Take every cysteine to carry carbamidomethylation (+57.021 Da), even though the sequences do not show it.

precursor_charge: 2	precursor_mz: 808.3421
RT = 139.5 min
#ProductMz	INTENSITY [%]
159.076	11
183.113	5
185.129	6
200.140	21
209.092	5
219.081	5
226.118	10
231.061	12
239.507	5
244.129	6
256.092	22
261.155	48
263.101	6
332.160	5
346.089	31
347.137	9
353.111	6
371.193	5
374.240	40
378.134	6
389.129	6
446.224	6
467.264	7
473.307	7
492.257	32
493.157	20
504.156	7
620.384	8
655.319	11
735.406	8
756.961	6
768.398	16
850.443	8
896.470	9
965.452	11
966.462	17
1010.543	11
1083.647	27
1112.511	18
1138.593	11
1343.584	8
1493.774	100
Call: GTDDDFDDDFVLNK [99%]
Modified residues: none; Intensity explained: 39%; Backbone bonds with an ion: 9 of 13; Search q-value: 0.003; Neutral mass: 1614.670 Da; Specificity: one end was not made by the enzyme; Order not fixed by the main ion series: G1-T2, N13-K14
Peak annotations: 261.16 y2+ +NK; 374.24 y3+ +L; 473.31 y4+ +V; 620.38 y5+ +F; 735.41 y6+ +D; 965.45 y8+ +DD; 1112.51 y9+ +F; 159.08 b2+ +GT; 389.13 b4+ +DD; 504.16 b5+ +D; 244.13 y2-NH3+; 256.09 b3-H2O+; 346.09 internal DDD; 493.16 internal DDDF

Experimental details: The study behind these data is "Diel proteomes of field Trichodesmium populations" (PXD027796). Sample details: organism: Trichodesmium; material: colonies of mixed morphology; setting: open ocean surface, subtropical Atlantic; extract: SDS protein extract, tryptic digest. Enzyme: trypsin. The mass spectrometer used for acquisition was Q Exactive HF.